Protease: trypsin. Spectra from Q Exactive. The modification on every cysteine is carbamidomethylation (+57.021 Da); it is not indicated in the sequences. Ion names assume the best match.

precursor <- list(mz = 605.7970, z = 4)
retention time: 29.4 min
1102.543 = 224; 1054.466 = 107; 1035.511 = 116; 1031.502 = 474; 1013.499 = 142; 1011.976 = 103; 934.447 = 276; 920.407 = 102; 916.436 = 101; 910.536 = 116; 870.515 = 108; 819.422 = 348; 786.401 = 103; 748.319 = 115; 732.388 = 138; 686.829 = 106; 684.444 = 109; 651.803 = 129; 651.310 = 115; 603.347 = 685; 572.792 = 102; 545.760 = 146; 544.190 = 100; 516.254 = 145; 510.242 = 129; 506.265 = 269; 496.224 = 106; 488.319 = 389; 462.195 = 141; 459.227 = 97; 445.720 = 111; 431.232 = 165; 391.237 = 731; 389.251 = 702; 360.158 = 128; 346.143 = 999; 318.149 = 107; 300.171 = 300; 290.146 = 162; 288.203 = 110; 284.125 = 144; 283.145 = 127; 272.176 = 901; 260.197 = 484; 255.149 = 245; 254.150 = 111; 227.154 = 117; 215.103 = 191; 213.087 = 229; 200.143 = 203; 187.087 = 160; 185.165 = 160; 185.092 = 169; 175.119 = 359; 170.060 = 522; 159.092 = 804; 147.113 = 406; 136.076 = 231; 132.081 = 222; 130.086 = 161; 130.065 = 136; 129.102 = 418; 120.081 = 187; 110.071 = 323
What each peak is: y1 at 175.119; y2 at 288.203; y3 at 389.251; y4 at 488.319; y5 at 603.347; y6 at 732.388; y7 at 819.422; y8 at 934.447; y9 at 1031.502; y9++ at 516.254; y10 at 1102.543; b2 at 300.171; y8-H2O at 916.436; y9-H2O at 1013.499; a2 at 272.176; int. PD-CO at 185.092; int. PD at 213.087; int. DV at 215.103; int. APD at 284.125; int. PDSED at 544.190; immonium H at 110.071; immonium W at 159.092
Likeliest peptide: WIVTAAHCLHEAPDSEDVTLR, 99%
Mods: only the fixed ones
Chemical formula: C105H162N30O34S
Theoretical neutral mass: 2419.1590 Da
Precursor error: -0.1 ppm
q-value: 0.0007
Order not shown by the fragments: W1-I2, V3-E11